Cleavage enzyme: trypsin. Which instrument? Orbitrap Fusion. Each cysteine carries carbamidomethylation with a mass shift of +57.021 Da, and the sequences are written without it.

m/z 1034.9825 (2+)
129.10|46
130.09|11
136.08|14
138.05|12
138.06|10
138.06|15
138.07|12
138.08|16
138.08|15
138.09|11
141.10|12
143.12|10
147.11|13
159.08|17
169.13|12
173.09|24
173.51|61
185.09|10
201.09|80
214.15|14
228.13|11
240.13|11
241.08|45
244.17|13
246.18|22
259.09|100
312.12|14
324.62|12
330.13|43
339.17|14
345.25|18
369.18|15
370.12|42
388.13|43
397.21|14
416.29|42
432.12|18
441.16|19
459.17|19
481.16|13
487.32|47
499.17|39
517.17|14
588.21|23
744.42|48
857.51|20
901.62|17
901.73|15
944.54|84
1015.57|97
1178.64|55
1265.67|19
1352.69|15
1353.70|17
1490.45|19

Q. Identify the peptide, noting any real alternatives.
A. AEEEEESSYASIDAAAAVVK
How sure: 99%

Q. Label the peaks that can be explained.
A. y1 = 147.11; y2 = 246.18; y3 = 345.25; y4 = 416.29; y5 = 487.32; y8 = 744.42; y9 = 857.51; y10 = 944.54; y11 = 1015.57; y12 = 1178.64; y13 = 1265.67; y14 = 1352.69; b2 = 201.09; b3 = 330.13; b4 = 459.17; b5 = 588.21; y1-18 = 129.10; y1-17 = 130.09; b3-18 = 312.12; b4-18 = 441.16; a2 = 173.09; internal-AS = 159.08; internal-EE-18 = 241.08; internal-EE = 259.09; internal-EEE-18 = 370.12; internal-EEE = 388.13; internal-EEEE = 517.17; Y immonium = 136.08; y14 isotope = 1353.70

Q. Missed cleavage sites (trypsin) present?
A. None.